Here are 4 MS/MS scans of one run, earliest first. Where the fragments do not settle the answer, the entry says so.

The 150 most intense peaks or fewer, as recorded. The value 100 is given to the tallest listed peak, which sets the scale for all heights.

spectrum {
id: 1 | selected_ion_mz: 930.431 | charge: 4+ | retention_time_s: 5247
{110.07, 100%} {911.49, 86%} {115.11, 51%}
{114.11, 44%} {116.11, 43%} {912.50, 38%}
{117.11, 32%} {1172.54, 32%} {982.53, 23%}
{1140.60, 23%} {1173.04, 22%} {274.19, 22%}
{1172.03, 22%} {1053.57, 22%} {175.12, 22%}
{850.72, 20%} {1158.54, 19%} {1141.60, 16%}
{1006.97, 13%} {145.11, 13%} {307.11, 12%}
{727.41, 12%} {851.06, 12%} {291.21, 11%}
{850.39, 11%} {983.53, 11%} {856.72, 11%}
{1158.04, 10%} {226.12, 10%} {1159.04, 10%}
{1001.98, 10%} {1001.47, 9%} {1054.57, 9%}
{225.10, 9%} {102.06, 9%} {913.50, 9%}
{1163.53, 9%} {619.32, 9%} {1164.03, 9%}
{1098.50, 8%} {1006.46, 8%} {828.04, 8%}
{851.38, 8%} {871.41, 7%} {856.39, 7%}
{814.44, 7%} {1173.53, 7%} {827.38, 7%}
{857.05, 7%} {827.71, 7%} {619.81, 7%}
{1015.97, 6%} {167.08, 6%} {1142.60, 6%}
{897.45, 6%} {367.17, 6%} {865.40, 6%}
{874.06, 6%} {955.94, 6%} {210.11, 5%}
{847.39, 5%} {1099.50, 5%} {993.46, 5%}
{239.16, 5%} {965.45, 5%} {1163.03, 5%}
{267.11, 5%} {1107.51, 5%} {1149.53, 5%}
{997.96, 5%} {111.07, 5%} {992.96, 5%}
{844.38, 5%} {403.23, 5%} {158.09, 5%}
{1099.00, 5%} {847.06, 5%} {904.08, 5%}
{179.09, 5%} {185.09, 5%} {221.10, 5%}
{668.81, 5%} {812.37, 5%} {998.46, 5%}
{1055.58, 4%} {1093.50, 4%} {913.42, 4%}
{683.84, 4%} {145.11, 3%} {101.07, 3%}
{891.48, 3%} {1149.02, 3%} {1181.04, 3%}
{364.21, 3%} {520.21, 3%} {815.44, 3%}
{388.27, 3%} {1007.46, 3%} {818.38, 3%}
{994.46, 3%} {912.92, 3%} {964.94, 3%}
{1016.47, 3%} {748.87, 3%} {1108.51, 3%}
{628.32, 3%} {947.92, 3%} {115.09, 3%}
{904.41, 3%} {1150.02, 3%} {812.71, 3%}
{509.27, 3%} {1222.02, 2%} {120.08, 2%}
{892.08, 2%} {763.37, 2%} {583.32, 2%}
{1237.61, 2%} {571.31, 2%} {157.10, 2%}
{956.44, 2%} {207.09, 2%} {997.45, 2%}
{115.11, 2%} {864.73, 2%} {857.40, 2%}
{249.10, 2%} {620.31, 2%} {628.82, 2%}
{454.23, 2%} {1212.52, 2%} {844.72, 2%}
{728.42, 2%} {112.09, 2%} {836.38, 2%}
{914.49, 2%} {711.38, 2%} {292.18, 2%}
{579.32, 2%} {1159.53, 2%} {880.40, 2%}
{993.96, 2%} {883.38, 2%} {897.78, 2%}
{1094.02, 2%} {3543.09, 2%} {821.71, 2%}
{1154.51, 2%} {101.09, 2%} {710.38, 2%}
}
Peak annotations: nothing assigned
Putative IDs: unknown

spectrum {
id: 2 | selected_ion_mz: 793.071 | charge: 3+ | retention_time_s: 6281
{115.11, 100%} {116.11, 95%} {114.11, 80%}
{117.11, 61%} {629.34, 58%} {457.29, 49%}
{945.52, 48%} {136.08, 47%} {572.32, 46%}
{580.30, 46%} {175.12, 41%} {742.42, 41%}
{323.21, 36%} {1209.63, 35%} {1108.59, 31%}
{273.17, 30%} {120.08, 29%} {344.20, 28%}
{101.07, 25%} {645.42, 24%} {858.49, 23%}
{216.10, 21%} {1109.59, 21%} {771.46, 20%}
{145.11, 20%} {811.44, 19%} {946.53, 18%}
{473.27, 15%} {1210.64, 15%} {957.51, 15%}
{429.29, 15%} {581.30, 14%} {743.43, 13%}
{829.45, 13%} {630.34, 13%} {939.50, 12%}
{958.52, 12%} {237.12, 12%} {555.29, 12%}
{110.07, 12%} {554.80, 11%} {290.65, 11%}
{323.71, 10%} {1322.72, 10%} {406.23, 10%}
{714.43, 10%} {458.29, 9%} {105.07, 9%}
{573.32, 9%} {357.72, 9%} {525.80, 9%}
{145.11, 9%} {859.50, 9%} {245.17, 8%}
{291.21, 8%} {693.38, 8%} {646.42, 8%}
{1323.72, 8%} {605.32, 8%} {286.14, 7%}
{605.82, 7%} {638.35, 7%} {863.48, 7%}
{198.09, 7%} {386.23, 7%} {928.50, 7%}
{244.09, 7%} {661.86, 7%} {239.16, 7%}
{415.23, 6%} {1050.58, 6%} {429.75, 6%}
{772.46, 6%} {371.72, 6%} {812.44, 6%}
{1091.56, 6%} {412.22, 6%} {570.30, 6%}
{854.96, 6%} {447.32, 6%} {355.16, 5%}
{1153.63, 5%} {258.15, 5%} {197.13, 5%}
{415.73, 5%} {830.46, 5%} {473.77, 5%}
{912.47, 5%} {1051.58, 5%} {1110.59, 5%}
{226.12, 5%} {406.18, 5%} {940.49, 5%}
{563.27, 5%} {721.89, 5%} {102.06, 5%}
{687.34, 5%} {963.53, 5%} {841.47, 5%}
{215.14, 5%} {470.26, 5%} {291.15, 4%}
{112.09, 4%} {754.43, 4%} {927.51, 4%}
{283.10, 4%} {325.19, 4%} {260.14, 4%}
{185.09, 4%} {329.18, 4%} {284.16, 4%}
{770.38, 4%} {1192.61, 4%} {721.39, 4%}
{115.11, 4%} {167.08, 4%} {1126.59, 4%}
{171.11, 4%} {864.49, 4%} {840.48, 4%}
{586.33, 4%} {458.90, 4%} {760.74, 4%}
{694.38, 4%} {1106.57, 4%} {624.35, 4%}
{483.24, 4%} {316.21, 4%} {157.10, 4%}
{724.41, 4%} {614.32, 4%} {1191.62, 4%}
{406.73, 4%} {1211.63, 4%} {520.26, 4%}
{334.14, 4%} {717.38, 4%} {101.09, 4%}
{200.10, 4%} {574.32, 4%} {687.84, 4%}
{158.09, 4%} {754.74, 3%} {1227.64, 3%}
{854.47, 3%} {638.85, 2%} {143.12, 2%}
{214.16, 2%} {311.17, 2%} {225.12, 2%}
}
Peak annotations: nothing assigned
Putative IDs: unassigned

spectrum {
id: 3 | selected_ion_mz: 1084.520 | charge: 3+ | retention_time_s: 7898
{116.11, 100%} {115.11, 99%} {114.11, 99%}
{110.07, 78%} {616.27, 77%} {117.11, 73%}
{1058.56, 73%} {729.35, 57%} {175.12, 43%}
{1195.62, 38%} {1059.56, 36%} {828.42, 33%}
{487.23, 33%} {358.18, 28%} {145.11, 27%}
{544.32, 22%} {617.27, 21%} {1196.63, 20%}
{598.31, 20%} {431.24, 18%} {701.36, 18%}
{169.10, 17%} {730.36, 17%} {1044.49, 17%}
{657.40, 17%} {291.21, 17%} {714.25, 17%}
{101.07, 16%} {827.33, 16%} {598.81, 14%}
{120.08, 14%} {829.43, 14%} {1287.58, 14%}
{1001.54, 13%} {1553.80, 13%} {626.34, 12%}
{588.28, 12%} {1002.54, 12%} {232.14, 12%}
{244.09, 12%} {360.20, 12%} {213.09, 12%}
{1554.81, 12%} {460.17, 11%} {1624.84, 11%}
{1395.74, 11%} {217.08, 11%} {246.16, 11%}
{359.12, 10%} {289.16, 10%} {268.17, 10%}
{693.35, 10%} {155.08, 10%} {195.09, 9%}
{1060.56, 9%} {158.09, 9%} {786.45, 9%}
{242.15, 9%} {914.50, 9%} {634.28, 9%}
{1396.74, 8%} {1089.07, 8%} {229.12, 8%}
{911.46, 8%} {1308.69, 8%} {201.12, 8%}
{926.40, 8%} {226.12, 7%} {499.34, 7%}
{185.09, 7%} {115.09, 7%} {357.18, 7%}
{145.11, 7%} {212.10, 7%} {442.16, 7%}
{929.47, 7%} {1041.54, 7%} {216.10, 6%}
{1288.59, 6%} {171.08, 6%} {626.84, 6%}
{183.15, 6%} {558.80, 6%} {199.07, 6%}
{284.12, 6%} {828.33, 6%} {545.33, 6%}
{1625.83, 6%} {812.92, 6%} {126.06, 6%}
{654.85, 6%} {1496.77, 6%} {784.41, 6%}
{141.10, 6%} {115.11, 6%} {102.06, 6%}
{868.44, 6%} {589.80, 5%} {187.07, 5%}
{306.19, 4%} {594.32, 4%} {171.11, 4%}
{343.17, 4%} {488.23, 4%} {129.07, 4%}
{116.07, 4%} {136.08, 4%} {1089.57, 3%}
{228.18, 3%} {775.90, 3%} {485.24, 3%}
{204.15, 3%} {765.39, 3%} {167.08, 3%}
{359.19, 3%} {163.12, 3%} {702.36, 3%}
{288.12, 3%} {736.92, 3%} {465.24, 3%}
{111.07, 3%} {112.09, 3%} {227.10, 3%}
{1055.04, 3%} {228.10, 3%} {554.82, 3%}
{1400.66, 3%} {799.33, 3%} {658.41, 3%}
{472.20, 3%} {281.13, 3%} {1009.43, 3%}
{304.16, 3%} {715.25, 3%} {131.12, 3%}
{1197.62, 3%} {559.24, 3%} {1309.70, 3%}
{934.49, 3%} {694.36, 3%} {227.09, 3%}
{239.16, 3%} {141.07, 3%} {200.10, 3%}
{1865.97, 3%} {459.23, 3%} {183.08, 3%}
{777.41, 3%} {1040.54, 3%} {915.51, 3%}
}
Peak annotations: nothing assigned
Putative IDs: unidentified

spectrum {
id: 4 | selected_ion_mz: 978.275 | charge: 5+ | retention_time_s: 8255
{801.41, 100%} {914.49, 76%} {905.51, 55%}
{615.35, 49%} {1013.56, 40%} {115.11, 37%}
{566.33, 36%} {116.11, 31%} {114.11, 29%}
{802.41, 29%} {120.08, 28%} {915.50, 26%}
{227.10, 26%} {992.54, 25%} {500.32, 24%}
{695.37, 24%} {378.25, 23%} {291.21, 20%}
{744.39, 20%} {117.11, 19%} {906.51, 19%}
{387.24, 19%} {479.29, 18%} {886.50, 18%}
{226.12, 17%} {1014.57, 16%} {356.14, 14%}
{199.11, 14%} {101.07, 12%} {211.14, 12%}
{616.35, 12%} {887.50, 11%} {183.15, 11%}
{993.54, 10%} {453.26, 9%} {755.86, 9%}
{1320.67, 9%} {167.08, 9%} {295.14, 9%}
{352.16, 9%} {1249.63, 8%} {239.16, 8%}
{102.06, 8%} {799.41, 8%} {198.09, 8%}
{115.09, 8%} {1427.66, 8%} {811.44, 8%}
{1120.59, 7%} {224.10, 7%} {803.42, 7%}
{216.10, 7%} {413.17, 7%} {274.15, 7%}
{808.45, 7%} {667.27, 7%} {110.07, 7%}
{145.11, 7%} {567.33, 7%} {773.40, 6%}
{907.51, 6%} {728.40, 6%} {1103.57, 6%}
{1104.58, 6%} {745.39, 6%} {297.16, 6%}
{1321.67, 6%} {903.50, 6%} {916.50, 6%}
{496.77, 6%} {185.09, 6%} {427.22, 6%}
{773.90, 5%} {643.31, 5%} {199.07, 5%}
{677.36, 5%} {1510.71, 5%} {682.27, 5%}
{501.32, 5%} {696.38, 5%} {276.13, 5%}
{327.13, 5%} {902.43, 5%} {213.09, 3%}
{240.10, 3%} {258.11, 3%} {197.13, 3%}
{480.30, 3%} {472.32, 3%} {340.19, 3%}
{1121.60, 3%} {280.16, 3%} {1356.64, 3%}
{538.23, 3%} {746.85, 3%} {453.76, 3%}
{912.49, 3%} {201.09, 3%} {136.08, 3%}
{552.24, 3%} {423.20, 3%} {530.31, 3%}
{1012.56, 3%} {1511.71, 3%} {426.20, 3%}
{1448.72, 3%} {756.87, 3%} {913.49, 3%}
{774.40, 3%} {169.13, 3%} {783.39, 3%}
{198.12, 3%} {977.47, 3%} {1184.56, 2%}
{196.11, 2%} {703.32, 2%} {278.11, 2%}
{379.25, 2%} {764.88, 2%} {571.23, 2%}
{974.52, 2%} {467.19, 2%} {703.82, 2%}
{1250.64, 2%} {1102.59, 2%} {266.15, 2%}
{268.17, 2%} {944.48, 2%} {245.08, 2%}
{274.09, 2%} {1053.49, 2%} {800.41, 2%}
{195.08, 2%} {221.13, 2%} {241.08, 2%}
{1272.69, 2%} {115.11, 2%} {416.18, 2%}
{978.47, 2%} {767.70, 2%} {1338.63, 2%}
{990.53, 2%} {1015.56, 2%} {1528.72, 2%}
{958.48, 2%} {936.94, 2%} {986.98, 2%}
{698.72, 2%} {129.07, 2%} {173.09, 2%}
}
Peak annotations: nothing assigned
Putative IDs: not identified

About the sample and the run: Biological source: Mus musculus. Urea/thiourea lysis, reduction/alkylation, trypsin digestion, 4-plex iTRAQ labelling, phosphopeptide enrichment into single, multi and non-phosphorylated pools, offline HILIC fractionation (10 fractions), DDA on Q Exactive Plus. The sample: material: primary astrocytes; extract: singly phosphorylated peptides; fraction: 2. The proteins were cleaved with trypsin.